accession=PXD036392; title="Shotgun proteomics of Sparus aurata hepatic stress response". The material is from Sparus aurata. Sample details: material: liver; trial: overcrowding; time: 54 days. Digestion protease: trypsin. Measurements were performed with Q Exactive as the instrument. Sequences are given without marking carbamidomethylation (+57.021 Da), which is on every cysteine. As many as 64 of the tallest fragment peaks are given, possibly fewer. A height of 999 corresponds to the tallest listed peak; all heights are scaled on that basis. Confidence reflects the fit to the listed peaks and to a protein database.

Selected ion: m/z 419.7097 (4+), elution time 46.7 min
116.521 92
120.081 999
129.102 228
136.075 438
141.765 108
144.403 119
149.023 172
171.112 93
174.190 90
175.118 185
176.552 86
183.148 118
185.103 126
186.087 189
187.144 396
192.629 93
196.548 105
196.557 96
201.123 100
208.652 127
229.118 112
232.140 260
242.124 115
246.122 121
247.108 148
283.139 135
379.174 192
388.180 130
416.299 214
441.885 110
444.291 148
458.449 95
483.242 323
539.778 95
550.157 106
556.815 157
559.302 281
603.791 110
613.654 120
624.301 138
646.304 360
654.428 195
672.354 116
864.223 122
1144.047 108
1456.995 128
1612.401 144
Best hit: IKLDSDMVQYGGHGR
How sure: 90%
PTMs: none
Molecular formula: C71H114N22O23S
Calculated monoisotopic mass: 1674.8148 Da
Share of listed intensity explained: 26%
Cleavages seen: 6 of 14
Source protein: 1,4-alpha-glucan branching enzyme (GBE1, A0A671V463)
Residues: 633-647
Neutral mass: 1674.810 Da
Peak labels:
175.118 → y1
232.140 → y2
185.103 → y3(2+)
483.242 → y5
242.124 → y5(2+)
646.304 → y6
672.354 → b6
379.174 → y7-17(2+)
136.075 → imm Y